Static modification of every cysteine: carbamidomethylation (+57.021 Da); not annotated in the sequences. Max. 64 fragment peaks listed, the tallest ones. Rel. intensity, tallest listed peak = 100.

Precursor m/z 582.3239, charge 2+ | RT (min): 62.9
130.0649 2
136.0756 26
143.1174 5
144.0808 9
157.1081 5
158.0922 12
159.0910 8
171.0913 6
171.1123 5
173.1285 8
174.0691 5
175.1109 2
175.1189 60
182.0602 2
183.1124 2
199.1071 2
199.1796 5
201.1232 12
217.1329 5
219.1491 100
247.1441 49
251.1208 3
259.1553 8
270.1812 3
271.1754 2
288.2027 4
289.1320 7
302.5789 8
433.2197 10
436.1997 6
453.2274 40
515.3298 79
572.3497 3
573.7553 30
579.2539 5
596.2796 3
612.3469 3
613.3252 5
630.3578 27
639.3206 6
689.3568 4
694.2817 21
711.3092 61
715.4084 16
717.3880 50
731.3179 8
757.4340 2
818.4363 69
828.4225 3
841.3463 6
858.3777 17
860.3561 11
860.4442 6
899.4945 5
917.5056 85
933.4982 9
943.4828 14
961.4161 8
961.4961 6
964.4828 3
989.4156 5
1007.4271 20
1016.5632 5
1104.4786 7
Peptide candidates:
1. FVVTSN(deam)GAVLR, probability 99%
Monoisotopic mass: 1162.6346 Da; Intensity explained: 57%; Bond coverage: 7 of 10; Protein: Enoyl reductase (ER) domain-containing protein (KK1_001103, A0A151SJE7); Position in protein: 251-261; Protein's organism: Cajanus cajan; Neutral mass: 1162.633 Da; Stretches of unproven order: F1-V2, G7-V9
Fragment annotation:
219.15 a2
917.51 y9
515.33 y5
818.44 y8
175.12 y1
717.39 y7
247.14 b2
630.36 y6
201.12 int VT
158.09 y1-NH3
173.13 int VT-CO
613.33 y6-NH3
157.11 y1-H2O
899.49 y9-H2O
143.12 int AV-CO
171.11 int AV
288.20 y2
271.18 y2-NH3
183.11 int VT-H2O

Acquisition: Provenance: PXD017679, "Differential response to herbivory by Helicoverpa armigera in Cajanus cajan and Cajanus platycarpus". Sample from Cajanus cajan. Leaf protein extraction, FASP digestion with trypsin, C18 stage-tip cleanup, LC-MS/MS on Q Exactive HF. Proteolysis was carried out with trypsin. Mass spectrometer: Q Exactive HF.